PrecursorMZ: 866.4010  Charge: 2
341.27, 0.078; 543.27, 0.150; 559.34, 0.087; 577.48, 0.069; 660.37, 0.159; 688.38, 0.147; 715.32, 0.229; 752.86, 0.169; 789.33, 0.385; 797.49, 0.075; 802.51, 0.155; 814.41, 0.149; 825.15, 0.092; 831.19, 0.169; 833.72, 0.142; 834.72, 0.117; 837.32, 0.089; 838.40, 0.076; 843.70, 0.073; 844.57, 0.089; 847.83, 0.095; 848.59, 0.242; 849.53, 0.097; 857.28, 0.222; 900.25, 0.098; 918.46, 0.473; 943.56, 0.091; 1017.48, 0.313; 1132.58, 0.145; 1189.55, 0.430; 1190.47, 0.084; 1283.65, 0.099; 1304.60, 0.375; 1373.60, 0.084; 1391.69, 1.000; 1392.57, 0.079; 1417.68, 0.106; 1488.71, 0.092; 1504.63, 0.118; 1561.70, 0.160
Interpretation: [+57.0215]-LGISDGDVEETEDAPK
Confidence in the match: 0.80
Other candidates: other [0.20]
Observed mass: 1730.787 Da
Fragment annotation: 341.27 b3, 543.27 b5, 559.34 y5, 660.37 y6, 715.32 b7, 752.86 y14++, 789.33 y7, 797.49 b8-NH3, 814.41 b8, 857.28 precursor-H2O++, 918.46 y8, 943.56 b9, 1017.48 y9, 1132.58 y10, 1189.55 y11, 1190.47 y11 iso1, 1304.60 y12, 1373.60 y13-H2O, 1391.69 y13, 1392.57 y13 iso1, 1417.68 b13, 1488.71 b14, 1504.63 y14, 1561.70 y15

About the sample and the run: Organism: Staphylococcus aureus subsp. aureus str. Newman. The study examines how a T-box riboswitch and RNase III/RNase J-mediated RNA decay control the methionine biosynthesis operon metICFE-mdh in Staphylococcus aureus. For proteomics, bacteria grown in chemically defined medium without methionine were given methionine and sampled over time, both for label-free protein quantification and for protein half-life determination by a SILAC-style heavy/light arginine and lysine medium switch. Conditions of this sample: strain: Newman; material: cells; medium: chemically defined medium without methionine; treatment: methionine addition after methionine deprivation; dose: 10 mM methionine; time: 60 min after methionine addition; method: Orbitrap Elite, label-free. Protease used: trypsin. Fragmentation method: CID. Fragments were measured at unit resolution, so match them within 0.5 m/z.